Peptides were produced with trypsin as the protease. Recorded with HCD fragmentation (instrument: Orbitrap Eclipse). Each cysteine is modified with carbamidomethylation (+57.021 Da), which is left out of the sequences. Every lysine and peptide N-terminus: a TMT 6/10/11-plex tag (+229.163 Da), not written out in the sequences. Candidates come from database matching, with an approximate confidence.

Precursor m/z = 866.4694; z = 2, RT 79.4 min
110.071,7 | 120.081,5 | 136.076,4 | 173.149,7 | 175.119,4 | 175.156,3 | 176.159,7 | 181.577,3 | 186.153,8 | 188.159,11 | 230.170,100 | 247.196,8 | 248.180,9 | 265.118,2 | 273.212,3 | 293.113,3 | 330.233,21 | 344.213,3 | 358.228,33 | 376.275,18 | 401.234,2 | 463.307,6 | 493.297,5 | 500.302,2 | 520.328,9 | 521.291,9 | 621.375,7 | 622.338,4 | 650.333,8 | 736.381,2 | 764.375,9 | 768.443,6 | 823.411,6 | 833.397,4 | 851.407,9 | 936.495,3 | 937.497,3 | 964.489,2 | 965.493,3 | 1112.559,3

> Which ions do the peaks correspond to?
- 376.275: y1
- 463.307: y2
- 520.328: y3
- 621.375: y4
- 768.443: y5
- 358.228: b1
- 521.291: b2
- 650.333: b3
- 764.375: b4
- 851.407: b5
- 964.489: b6
- 833.397: b5-H2O
- 330.233: a1
- 493.297: a2
- 622.338: a3
- 736.381: a4
- 823.411: a5
- 936.495: a6
- 265.118: int. YE-CO
- 293.113: int. YE
- 120.081: imm. F
- 136.076: imm. Y
- 230.170: cleaved tag
- 937.497: a6 13C

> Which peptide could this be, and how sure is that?
QYENSIFTGSK
Certainty: 99%

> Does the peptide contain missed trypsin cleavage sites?
None present.